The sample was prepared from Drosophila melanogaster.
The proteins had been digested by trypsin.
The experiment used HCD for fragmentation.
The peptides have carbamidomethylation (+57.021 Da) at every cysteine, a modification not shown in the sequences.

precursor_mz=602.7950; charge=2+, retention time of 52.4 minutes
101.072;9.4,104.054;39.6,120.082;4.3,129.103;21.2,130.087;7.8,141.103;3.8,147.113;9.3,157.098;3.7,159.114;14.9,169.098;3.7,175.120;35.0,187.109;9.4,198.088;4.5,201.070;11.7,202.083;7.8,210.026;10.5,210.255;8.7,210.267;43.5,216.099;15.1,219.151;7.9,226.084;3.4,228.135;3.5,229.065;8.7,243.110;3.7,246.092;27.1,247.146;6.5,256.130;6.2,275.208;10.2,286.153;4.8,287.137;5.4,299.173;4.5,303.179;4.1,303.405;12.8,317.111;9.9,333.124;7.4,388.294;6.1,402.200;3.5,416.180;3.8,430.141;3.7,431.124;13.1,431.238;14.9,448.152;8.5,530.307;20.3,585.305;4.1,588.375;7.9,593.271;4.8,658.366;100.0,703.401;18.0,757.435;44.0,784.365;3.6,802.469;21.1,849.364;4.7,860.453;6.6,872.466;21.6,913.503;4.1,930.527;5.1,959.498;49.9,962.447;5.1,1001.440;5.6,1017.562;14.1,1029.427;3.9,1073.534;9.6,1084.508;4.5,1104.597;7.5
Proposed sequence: MNSDVGAVQQR
Reliability: 0.99
PTMs: none | Formula: C47H81N17O18S | Monoisotopic mass: 1203.5666 Da | Error: +7.3 ppm | Matched intensity: 59% | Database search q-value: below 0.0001 | Protein: LD25952p (Acbp7, Q9VQI6) | Protein positions: 247-257 | Protein's organism: Drosophila melanogaster | Order not shown by the fragments: G6-A7
Annotation:
101.07: immonium Q
104.05: immonium M
129.10: int. VG-CO
157.10: int. VG
175.12: y1
202.08: int. NS
228.14: int. VQ
229.07: b2-NH3
246.09: b2
286.15: y2-NH3
299.17: int. AVQ
303.18: y2
317.11: int. NSD
333.12: b3
416.18: int. NSDV
430.14: b4-H2O
431.12: b4-NH3
431.24: y3
448.15: b4
530.31: y4
658.37: y6
757.44: y7
872.47: y8
959.50: y9
1073.53: y10